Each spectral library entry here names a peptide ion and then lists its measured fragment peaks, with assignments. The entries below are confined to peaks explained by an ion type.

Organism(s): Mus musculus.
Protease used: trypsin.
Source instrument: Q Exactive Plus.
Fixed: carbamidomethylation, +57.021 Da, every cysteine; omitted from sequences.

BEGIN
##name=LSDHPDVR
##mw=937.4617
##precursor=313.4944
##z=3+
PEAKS
'70.0658' '53' imm P
'72.0813' '30' imm V
'86.0969' '100' imm L/I
'88.0396' '6' imm D
'110.0715' '44' imm H
'112.0870' '2' imm R-NH3
'173.1283' '5' a2
'175.1189' '18' y1
'274.1867' '69' y2
'322.1143' '12' int(SDH-H2O)
'340.1249' '11' int(SDH)
'389.2141' '4' y3
'486.2664' '32' y4
END
ID confidence: 0.95